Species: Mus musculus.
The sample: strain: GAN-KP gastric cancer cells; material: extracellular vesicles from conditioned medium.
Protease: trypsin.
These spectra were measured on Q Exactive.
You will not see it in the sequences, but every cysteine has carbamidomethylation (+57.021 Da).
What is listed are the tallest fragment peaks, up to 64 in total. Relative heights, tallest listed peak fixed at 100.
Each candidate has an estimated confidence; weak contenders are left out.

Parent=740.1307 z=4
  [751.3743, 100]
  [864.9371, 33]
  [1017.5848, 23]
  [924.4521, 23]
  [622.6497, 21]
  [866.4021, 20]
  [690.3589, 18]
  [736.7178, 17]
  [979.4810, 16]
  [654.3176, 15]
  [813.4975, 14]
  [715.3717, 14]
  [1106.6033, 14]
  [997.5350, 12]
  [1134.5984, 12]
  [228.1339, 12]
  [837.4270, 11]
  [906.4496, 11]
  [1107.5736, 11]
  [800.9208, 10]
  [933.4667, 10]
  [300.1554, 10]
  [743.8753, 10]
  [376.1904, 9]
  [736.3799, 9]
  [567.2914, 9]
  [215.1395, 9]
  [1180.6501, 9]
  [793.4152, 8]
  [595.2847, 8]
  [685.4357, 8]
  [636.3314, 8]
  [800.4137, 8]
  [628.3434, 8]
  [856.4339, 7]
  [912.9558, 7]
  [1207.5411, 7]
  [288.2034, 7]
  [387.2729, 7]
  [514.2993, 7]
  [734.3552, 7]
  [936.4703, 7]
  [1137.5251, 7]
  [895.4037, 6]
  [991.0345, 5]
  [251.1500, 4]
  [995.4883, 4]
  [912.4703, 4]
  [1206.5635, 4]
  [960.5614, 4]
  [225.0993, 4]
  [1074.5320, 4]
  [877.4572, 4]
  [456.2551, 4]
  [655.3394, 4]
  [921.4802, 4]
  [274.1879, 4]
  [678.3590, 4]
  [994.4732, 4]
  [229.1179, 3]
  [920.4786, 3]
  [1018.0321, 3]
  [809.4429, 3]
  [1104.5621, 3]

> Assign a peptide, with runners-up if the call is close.
IRADAYFSPIHSQLEHLLDPSSFTGR, 99%

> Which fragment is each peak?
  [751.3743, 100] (y7)
  [864.9371, 33] (b15^2+)
  [1017.5848, 23] (?)
  [924.4521, 23] (b8)
  [622.6497, 21] (b16^3+)
  [866.4021, 20] (y8)
  [690.3589, 18] (b6)
  [736.7178, 17] (?)
  [979.4810, 16] (y9)
  [654.3176, 15] (y6)
  [813.4975, 14] (?)
  [715.3717, 14] (?)
  [1106.6033, 14] (a10)
  [997.5350, 12] (?)
  [1134.5984, 12] (b10)
  [228.1339, 12] (?)
  [837.4270, 11] (b7)
  [906.4496, 11] (b8-18)
  [1107.5736, 11] (?)
  [800.9208, 10] (b14^2+ isotope)
  [933.4667, 10] (b16^2+)
  [300.1554, 10] (?)
  [743.8753, 10] (b13^2+)
  [376.1904, 9] (y7^2+)
  [736.3799, 9] (y13^2+)
  [567.2914, 9] (y5)
  [215.1395, 9] (?)
  [1180.6501, 9] (?)
  [793.4152, 8] (?)
  [595.2847, 8] (?)
  [685.4357, 8] (?)
  [636.3314, 8] (b11^2+)
  [800.4137, 8] (b14^2+)
  [628.3434, 8] (?)
  [856.4339, 7] (b15-17^2+)
  [912.9558, 7] (?)
  [1207.5411, 7] (?)
  [288.2034, 7] (?)
  [387.2729, 7] (?)
  [514.2993, 7] (?)
  [734.3552, 7] (y7-17)
  [936.4703, 7] (?)
  [1137.5251, 7] (?)
  [895.4037, 6] (?)
  [991.0345, 5] (?)
  [251.1500, 4] (internal IH)
  [995.4883, 4] (?)
  [912.4703, 4] (y16^2+)
  [1206.5635, 4] (?)
  [960.5614, 4] (?)
  [225.0993, 4] (internal HS)
  [1074.5320, 4] (?)
  [877.4572, 4] (?)
  [456.2551, 4] (b4)
  [655.3394, 4] (?)
  [921.4802, 4] (?)
  [274.1879, 4] (?)
  [678.3590, 4] (?)
  [994.4732, 4] (?)
  [229.1179, 3] (internal LD)
  [920.4786, 3] (?)
  [1018.0321, 3] (?)
  [809.4429, 3] (?)
  [1104.5621, 3] (?)

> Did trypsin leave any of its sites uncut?
1 skipped, after R2.

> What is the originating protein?
Adenylosuccinate lyase (Adsl, P54822), residues 427 to 452.